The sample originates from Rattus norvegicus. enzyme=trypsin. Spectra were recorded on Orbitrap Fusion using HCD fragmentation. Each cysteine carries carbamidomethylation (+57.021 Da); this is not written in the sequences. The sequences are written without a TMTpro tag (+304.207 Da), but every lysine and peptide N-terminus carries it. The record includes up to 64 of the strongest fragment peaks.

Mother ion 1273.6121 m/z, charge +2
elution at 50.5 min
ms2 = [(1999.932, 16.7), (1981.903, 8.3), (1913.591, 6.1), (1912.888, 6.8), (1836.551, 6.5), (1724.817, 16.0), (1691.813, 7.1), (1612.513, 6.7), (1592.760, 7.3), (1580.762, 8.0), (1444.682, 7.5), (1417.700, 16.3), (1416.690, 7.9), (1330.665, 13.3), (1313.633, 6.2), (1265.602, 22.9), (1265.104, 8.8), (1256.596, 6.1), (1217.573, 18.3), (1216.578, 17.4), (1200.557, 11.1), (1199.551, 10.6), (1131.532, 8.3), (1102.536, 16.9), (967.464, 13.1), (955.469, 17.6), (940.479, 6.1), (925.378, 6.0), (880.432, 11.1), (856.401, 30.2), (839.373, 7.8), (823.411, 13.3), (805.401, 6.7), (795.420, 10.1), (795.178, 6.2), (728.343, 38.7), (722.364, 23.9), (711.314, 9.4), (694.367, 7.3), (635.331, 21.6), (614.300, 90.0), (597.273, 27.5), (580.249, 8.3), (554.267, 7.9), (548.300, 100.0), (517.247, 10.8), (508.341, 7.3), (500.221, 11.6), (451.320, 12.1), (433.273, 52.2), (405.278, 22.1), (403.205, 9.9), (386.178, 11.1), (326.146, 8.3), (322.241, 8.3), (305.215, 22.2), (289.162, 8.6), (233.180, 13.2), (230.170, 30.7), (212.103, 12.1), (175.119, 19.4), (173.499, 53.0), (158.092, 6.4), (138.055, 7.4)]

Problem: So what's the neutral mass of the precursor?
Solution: The expression (m/z − 1.00728) × 2 evaluates to 2545.210 Da.

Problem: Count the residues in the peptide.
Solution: Residues: 20.

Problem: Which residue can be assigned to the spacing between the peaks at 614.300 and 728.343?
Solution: The gap amounts to 114.043; the matching residue is asparagine (N) at residue mass 114.043.

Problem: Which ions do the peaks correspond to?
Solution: 175.119: y1 +R, 289.162: y2 +N, 403.205: y3 +N, 517.247: y4 +N, 614.300: y5 +P, 728.343: y6 +N, 856.401: y7 +Q, 955.469: y8 +V, 1102.536: y9 +F, 1216.578: y10 +N, 1416.690: y12 +SI, 433.273: b1 +Q, 548.300: b2 +D, 635.331: b3 +S, 722.364: b4 +S, 823.411: b5 +T, 880.432: b6 +G, 967.464: b7 +S, 1444.682: b11, 158.092: y1-NH3, 386.178: y3-NH3, 500.221: y4-NH3, 597.273: y5-NH3, 711.314: y6-NH3, 839.373: y7-NH3, 1981.903: y18-NH3, 805.401: b5-H2O, 1199.551: b9-H2O, 405.278: a1, 694.367: a4, 795.420: a5, 1265.104: precursor-NH3^2, 212.103: int(NP), 326.146: int(NPN), 305.215: whole tag, 1200.557: b9-H2O+i, 1217.573: y10+i, 1265.602: precursor-NH3^2+i

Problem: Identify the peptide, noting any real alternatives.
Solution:
- QDSSTGSYSINFVQNPNNNR [very high]

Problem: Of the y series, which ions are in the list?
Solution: y1, y2, y3, y4, y5, y6, y7, y8, y9, y10 and y12.

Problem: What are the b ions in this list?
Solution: b1, b2, b3, b4, b5, b6, b7 and b11.